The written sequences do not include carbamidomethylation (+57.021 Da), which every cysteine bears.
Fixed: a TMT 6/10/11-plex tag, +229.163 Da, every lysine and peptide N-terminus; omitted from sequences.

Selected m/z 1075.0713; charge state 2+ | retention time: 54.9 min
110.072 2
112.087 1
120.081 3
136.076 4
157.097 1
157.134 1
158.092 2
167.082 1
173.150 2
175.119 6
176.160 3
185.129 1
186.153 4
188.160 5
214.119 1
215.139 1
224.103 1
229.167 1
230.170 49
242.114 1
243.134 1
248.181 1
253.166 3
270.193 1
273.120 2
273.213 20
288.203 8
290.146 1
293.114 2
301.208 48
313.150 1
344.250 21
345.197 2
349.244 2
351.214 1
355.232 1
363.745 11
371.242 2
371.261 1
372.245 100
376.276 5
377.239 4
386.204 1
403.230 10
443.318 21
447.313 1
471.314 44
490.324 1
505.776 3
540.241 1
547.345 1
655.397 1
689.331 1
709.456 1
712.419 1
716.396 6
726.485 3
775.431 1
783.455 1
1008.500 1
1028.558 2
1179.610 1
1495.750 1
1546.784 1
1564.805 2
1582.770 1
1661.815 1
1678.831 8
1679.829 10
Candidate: AAVPSGASTGIYEALELRD
Conf.: 99%
Modifications: only the fixed ones
Formula: C91[13C]4H154N23[15N]O32
Calculated monoisotopic mass: 2148.1266 Da
Precursor mass error: +0.7 ppm
Intensity explained: 80%
Cleavages seen: 11 of 18
Measured neutral mass: 2148.128 Da
Identified fragments: 290.146 (y2), 403.230 (y3), 716.396 (y6), 1008.500 (y8), 1678.831 (y16), 301.208 (b1), 372.245 (b2), 471.314 (b3), 655.397 (b5), 712.419 (b6), 783.455 (b7), 1028.558 (b10), 273.120 (y2-NH3), 386.204 (y3-NH3), 1661.815 (y16-NH3), 273.213 (a1), 344.250 (a2), 443.318 (a3), 157.134 (AL-CO internal), 185.129 (AL internal), 215.139 (LE-CO internal), 224.103 (PSG-H2O internal), 242.114 (PSG internal), 243.134 (LE internal), 270.193 (LR internal), 293.114 (YE internal), 313.150 (PSGA internal), 112.087 (immonium R-NH3), 136.076 (immonium Y), 230.170 (cleaved tag), 1679.829 (y16 M+1)

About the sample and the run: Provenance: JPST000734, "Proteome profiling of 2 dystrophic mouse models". Derived from Mus musculus. Recorded for this sample: strain: C57BL/6 background; material: tibialis anterior muscle; health: mixed: healthy and Duchenne muscular dystrophy models; time: 16 weeks of age; multiplexed genotypes: wild type, mdx, mdx52 (3 mice each); fraction: IEF fraction 37. Proteins were digested with trypsin. Note that the data were acquired on Q Exactive with HCD fragmentation.